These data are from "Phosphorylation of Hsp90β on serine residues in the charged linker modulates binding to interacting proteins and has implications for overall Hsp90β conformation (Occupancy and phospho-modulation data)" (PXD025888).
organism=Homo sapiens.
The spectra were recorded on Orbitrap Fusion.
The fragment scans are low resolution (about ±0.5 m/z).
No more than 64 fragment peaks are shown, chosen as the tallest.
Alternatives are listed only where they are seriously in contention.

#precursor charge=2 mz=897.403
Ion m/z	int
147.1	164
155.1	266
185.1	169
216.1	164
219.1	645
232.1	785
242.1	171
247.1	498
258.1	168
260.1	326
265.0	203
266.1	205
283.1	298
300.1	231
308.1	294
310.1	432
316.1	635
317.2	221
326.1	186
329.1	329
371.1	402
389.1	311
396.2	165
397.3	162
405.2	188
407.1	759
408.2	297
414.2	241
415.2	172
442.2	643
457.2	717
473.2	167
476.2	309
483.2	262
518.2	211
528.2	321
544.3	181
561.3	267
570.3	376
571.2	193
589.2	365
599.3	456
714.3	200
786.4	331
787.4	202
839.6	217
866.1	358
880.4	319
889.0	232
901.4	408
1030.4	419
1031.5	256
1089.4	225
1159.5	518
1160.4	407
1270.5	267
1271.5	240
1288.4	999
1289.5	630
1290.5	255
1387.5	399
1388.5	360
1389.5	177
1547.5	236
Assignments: 155.1 is y1 +K(+8.01), 283.1 is y2 +Q, 396.2 is y3 +L, 483.2 is y4 +S, 570.3 is y5 +S, 786.4 is y7 +SE, 901.4 is y8 +D, 1030.4 is y9 +E, 1159.5 is y10 +E, 1288.4 is y11 +E, 1387.5 is y12 +V, 1547.5 is y13 +C(+57.02), 247.1 is b2 +VF, 407.1 is b3 +C(+57.02), 265.0 is y2-H2O, 266.1 is y2-NH3, 1270.5 is y11-H2O, 389.1 is b3-H2O, 219.1 is a2, 408.2 is b3 13C, 787.4 is y7 13C, 1031.5 is y9 13C, 1160.4 is y10 13C, 1289.5 is y11 13C, 1388.5 is y12 13C
Call: VFC(+57.02)VEEEDSESSLQK(+8.01) [99%]
PTMs: carbamidomethylation on C3 and a heavy SILAC label on K15; Measured neutral mass: 1792.791 Da